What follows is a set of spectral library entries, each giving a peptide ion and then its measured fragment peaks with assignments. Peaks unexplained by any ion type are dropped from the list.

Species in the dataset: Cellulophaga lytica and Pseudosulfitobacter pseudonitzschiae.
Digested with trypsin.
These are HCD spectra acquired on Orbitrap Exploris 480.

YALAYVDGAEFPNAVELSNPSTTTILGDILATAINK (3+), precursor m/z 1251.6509
129.103 5 y1-H2O
136.076 8 immonium Y
147.113 5 y1
207.112 5 a2
212.103 11 PN internal
235.108 17 b2
244.131 5 y2-NH3
261.156 32 y2
268.130 11 PST-H2O internal
283.140 11 PNA internal
286.140 7 PST internal
348.192 23 b3
374.242 19 y3
391.235 6 a4
419.228 27 b4
445.278 34 y4
488.236 6 PSTTT internal
511.252 24 PNAVE internal
546.325 37 y5
554.298 11 a5
582.292 24 b5
601.320 9 PSTTTI internal
617.363 39 y6
624.337 15 PNAVEL internal
681.362 23 b6
730.450 26 y7
796.388 15 b7
843.530 15 y8
864.993 19 y17++
865.494 22 y17++ isotope
924.447 20 b9
958.557 16 y9
1015.579 100 y10
1035.474 5 b10-H2O
1053.489 36 b10
1128.662 86 y11
1172.568 6 a11
1182.547 7 b11-H2O
1200.560 47 b11
1241.747 23 y12
1342.792 20 y13
1443.841 14 y14
1482.704 11 b14
1483.697 11 b14 isotope
1544.899 7 y15
1581.765 7 b15
1728.987 32 y17
Confidence: 99%

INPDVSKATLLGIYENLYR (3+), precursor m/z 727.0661
136.076 18 immonium Y
143.118 6 LG-CO internal
171.114 2 LG internal
175.119 10 y1
185.093 2 PD-CO internal
187.145 2 TL-CO internal
200.140 14 a2
211.108 22 b2-NH3
212.104 2 NP internal
213.087 19 PD internal
215.140 2 TL internal
216.135 6 SK internal
228.134 54 b2
265.120 3 YE-CO internal
293.113 5 YE internal
312.156 14 PDV internal
338.183 10 y2
399.188 9 PDVS internal
429.212 9 y6++
451.268 6 y3
539.286 3 b5
565.310 29 y4
598.321 11 PDVSKA internal
651.358 3 y17+++
677.327 3 y5-NH3
694.353 41 y5
768.428 2 y13-H2O++
777.437 4 y13++
812.451 21 y14-NH3++
820.955 7 y14++
857.417 95 y6
870.486 10 y15++
909.473 4 b9-NH3
928.006 5 y16++
967.523 6 y17-H2O++
968.022 8 y17-NH3++
970.500 16 y7
976.529 53 y17++
1022.559 3 b10-NH3
1027.521 100 y8
1033.559 5 y18++
1140.604 34 y9
1209.690 4 b12
1253.690 13 y10
1354.739 17 y11
1425.780 22 y12
1553.869 3 y13
Confidence: 99%

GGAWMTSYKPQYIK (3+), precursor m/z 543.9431
101.071 12 immonium Q
104.053 9 immonium M
115.050 20 b2
129.102 51 y1-H2O
130.086 12 y1-NH3
136.076 16 immonium Y
147.113 24 y1
159.092 95 immonium W
186.088 15 b3
260.196 10 y2
344.174 17 a4
372.167 10 b4
389.182 10 PQY internal
419.176 5 WMT internal
423.261 7 y3
470.268 6 y7++
502.269 8 PQYI internal
513.785 24 y8++
555.306 9 y9-H2O++
564.309 85 y9++
620.825 13 y10-H2O++
629.829 100 y10++
648.372 77 y5
713.866 7 y11-H2O++
714.358 18 y11-NH3++
722.869 39 y11++
776.466 17 y6
939.524 13 y7
1026.564 29 y8
1127.609 33 y9
1258.651 7 y10
Confidence: 99%